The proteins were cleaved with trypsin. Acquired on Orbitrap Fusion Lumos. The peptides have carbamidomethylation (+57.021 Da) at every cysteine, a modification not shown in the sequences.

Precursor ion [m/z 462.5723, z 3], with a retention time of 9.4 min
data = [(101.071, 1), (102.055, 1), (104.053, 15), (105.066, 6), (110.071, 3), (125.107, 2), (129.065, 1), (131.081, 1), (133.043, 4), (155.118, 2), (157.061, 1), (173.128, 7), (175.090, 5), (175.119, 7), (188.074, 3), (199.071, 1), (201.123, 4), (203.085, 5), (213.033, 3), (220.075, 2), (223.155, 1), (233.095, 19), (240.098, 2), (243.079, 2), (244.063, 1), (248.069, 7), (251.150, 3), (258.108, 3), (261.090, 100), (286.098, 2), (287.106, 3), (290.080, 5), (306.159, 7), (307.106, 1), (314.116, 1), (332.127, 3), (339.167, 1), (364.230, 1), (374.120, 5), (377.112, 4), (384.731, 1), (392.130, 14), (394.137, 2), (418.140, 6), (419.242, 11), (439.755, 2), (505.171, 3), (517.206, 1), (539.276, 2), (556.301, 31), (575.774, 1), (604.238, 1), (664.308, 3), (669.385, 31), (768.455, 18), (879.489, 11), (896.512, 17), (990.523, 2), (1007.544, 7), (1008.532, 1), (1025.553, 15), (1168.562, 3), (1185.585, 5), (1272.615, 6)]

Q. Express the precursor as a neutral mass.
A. 1384.695 Da, obtained as 3 × (m/z − 1.00728).

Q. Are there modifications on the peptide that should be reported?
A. None.

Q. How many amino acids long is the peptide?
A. The peptide is 11 residues long.

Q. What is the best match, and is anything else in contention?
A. LSCEQVLHIMR
Est. probability: 0.99

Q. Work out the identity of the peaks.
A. 101.071 (immonium Q) | 102.055 (immonium E) | 104.053 (immonium M) | 110.071 (immonium H) | 133.043 (immonium C(cam)) | 173.128 (a2) | 175.119 (y1) | 201.123 (b2) | 220.075 (SC-CO internal) | 223.155 (LH-CO internal) | 240.098 (EQ-H2O internal) | 248.069 (SC internal) | 251.150 (LH internal) | 258.108 (EQ internal) | 290.080 (CE internal) | 306.159 (y2) | 377.112 (SCE internal) | 384.731 (y6(2+)) | 418.140 (CEQ internal) | 419.242 (y3) | 505.171 (SCEQ internal) | 517.206 (CEQV internal) | 539.276 (y4-NH3) | 556.301 (y4) | 669.385 (y5) | 768.455 (y6) | 879.489 (y7-NH3) | 896.512 (y7) | 1007.544 (y8-H2O) | 1008.532 (y8-NH3) | 1025.553 (y8) | 1168.562 (y9-NH3) | 1185.585 (y9) | 1272.615 (y10)

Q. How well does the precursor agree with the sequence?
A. The m/z should be 462.5725 in theory, so the error is -0.3 ppm.